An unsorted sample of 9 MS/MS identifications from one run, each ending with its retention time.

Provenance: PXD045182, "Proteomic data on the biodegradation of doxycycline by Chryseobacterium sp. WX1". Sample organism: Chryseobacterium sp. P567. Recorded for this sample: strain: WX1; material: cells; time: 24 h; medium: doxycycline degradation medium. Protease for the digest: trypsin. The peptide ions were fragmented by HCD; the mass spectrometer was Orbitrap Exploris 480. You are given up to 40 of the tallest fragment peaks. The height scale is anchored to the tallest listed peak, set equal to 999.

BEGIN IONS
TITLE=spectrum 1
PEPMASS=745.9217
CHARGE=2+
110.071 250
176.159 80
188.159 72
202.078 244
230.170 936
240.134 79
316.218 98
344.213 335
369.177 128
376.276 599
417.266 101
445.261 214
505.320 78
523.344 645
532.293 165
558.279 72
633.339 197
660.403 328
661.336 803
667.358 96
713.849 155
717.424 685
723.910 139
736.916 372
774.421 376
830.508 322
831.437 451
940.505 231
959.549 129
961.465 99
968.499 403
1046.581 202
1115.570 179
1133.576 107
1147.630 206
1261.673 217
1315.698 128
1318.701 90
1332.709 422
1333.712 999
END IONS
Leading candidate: [TMT6plex]-NTSEIGHFK[TMT6plex]
Match confidence: 99%
Alternative assignments: none
Annotation: y1 376.276, y2 523.344, y3 660.403, y4 717.424, y5 830.508, y6 959.549, y7 1046.581, y8 1147.630, b1 344.213, b2 445.261, b3 532.293, b4 661.336, b5 774.421, b6 831.437, b7 968.499, b8 1115.570, a1 316.218, a2 417.266, a4 633.339, a7 940.505, p-H2O^2 736.916, immonium H 110.071, cleaved tag 230.170
Recorded at 21.7 min

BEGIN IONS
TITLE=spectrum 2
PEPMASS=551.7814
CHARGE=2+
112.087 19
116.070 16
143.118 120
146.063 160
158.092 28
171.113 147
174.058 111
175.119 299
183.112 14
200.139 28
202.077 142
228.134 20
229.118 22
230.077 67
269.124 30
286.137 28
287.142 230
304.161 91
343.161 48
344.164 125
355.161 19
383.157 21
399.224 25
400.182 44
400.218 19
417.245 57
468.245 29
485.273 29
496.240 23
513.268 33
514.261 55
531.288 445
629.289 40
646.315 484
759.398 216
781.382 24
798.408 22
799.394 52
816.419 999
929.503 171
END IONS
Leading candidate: [Acetyl]-MLGLDNIER
Match confidence: 99%
Alternative assignments: none
Annotation: y1 175.119, y2 304.161, y3 417.245, y4 531.288, y5 646.315, y6 759.398, y7 816.419, y8 929.503, b1 174.058, b2 287.142, b3 344.164, b7 799.394, y1-NH3 158.092, y3-NH3 400.218, y4-NH3 514.261, y5-NH3 629.289, y7-H2O 798.408, a1 146.063, internal LG-CO 143.118, internal LG 171.113, internal NI-CO 200.139, internal NI 228.134, internal LD 229.118, internal DN 230.077, internal GLD 286.137, internal LDN 343.161, internal LGLD 399.224, internal GLDN 400.182, immonium R-NH3 112.087
Recorded at 36.5 min

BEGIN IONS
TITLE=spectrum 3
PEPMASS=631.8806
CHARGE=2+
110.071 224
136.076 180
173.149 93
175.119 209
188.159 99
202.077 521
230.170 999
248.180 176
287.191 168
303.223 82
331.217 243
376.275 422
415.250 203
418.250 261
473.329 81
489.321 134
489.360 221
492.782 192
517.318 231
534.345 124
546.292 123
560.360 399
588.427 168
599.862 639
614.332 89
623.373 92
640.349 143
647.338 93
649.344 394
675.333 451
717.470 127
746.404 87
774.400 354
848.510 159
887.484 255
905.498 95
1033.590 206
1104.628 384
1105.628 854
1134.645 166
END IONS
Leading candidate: [TMT6plex]-GQMEVLK[TMT6plex]
Match confidence: 99%
Alternative assignments: none
Annotation: y1 376.275, y2 489.360, y3 588.427, y4 717.470, y5 848.510, b1 287.191, b2 415.250, b3 546.292, b4 675.333, b5 774.400, b6 887.484, a4 647.338, a5 746.404, p-NH3^2 623.373, cleaved tag 230.170
Recorded at 26.5 min

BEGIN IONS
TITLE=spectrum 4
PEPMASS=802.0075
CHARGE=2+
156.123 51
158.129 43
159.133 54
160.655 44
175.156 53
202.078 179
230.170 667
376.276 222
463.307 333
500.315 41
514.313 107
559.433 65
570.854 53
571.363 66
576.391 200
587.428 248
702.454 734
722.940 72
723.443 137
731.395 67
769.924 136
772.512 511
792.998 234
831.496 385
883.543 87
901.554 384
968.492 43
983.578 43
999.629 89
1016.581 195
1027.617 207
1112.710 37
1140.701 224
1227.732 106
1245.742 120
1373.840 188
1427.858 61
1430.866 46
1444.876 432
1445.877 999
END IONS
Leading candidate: [TMT6plex]-K[TMT6plex]DEPVISK[TMT6plex]
Match confidence: 99%
Alternative assignments: none
Annotation: y1 376.276, y2 463.307, y3 576.391, y5 772.512, y6 901.554, y7 1016.581, b1 587.428, b2 702.454, b3 831.496, b5 1027.617, b5^2 514.313, b6 1140.701, b6^2 570.854, b7 1227.732, y6-H2O 883.543, a1 559.433, a5 999.629, a6 1112.710, p-H2O^2 792.998, cleaved tag 230.170
Recorded at 22.3 min

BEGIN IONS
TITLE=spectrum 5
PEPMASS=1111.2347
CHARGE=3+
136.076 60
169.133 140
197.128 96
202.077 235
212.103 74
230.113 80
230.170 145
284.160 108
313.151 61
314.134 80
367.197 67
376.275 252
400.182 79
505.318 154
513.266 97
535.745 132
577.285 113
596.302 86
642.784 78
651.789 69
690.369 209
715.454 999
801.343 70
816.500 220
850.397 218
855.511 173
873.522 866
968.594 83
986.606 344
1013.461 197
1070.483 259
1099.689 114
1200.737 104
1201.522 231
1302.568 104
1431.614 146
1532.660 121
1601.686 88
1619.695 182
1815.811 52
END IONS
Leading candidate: [TMT6plex]-EMSIC[Carbamidomethyl]YGMTETSPVSTQTLIGTPLEK[TMT6plex]
Match confidence: 99%
Alternative assignments: none
Annotation: y1 376.275, y2 505.318, y4 715.454, y5 816.500, y6 873.522, y7 986.606, y8 1099.689, y9 1200.737, b3 577.285, b4 690.369, b5 850.397, b6 1013.461, b7 1070.483, b8 1201.522, b9 1302.568, b10 1431.614, b11 1532.660, b12 1619.695, b14 1815.811, y6-H2O 855.511, y7-H2O 968.594, b12-H2O 1601.686, internal PV-CO 169.133, internal PV 197.128, internal TQ-H2O 212.103, internal TQ 230.113, internal SPV 284.160, internal PVSTQ 513.266, immonium Y 136.076, cleaved tag 230.170
Recorded at 41.4 min

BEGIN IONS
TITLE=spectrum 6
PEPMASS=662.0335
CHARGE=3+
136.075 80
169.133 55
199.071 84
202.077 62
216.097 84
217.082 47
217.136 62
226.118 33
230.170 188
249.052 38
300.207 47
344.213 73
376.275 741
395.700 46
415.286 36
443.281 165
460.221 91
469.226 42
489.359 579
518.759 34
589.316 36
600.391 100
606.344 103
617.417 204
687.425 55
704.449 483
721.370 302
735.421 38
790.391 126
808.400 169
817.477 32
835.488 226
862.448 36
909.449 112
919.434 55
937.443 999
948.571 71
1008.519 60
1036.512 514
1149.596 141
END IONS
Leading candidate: [TMT6plex]-NVYDSEVLMSQLK[TMT6plex]
Match confidence: 99%
Alternative assignments: none
Annotation: y1 376.275, y2 489.359, y3 617.417, y4 704.449, y5 835.488, y6 948.571, b1 344.213, b2 443.281, b3 606.344, b4 721.370, b5 808.400, b6 937.443, b7 1036.512, b8 1149.596, y3-NH3 600.391, y4-NH3 687.425, y5-H2O 817.477, b3-NH3 589.316, b5-H2O 790.391, b6-H2O 919.434, a2 415.286, a6 909.449, a7 1008.519, internal SE-H2O 199.071, internal SQ 216.097, internal SE 217.082, internal LMSQ 460.221, immonium Y 136.075, cleaved tag 230.170
Recorded at 38.5 min

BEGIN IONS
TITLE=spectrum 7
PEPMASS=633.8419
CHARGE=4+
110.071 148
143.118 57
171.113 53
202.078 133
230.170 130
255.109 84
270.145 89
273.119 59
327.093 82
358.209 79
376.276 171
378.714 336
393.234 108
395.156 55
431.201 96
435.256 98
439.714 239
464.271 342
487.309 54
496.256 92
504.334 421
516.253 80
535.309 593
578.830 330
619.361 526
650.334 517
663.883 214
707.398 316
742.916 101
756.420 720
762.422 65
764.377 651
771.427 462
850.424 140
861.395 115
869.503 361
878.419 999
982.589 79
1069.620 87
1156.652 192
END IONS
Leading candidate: [TMT6plex]-YAADNNLGASGISSLLHDQK[TMT6plex]
Match confidence: 99%
Alternative assignments: none
Annotation: y1 376.276, y2 504.334, y3 619.361, y4 756.420, y4^2 378.714, y5 869.503, y5^2 435.256, y6 982.589, y7 1069.620, y8 1156.652, y8^2 578.830, y10^2 663.883, y11^2 707.398, y12^2 742.916, y13^2 771.427, b1 393.234, b2 464.271, b3 535.309, b4 650.334, b5 764.377, b6 878.419, y2-NH3 487.309, y13-H2O^2 762.422, b6-NH3 861.395, a6 850.424, internal LG-CO 143.118, internal LG 171.113, internal GASG 273.119, immonium H 110.071, cleaved tag 230.170
Recorded at 36.0 min

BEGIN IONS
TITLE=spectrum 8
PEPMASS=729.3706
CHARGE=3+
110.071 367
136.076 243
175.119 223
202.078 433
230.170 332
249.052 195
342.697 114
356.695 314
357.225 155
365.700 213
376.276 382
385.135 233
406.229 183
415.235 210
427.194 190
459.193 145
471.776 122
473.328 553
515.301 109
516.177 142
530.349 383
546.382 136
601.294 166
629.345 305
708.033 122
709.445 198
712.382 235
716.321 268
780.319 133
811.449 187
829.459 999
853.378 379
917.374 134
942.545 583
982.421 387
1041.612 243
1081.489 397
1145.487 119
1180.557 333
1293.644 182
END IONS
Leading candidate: [TMT6plex]-DLGNTVIVVEHDEDVM[Oxidation]R
Match confidence: 99%
Alternative assignments: none
Annotation: y1 175.119, y6 780.319, y7 917.374, y7^2 459.193, y9 1145.487, b3 515.301, b4 629.345, b6 829.459, b7 942.545, b8 1041.612, y3-CH4SO 357.225, y5-CH4SO 601.294, y6-CH4SO 716.321, y7-CH4SO 853.378, y7-CH4SO^2 427.194, y8-CH4SO 982.421, y9-CH4SO 1081.489, y10-CH4SO 1180.557, y11-CH4SO 1293.644, b5-H2O 712.382, b6-H2O 811.449, p-CH4SO^3 708.033, immonium H 110.071, cleaved tag 230.170
Recorded at 31.2 min

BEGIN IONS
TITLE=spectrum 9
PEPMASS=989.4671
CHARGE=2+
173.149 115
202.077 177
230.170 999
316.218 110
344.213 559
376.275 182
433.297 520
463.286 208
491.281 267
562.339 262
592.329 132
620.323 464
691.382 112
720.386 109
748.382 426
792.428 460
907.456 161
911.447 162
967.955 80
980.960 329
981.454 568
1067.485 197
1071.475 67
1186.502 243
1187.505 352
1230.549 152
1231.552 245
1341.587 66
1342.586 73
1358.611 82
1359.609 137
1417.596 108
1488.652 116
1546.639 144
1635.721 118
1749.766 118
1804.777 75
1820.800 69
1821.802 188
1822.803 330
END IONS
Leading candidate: [TMT6plex]-NFEQYC[Carbamidomethyl]DTEEGK[TMT6plex]
Match confidence: 99%
Alternative assignments: none
Annotation: y1 376.275, y2 433.297, y3 562.339, y4 691.382, y5 792.428, y6 907.456, y7 1067.485, y8 1230.549, y9 1358.611, b1 344.213, b2 491.281, b3 620.323, b4 748.382, b5 911.447, b6 1071.475, b7 1186.502, y9-NH3 1341.587, a1 316.218, a2 463.286, a3 592.329, a4 720.386, p-NH3^2 980.960, cleaved tag 230.170, p-NH3^2 isotope 981.454, b7 isotope 1187.505, y9-NH3 isotope 1342.586
Recorded at 24.6 min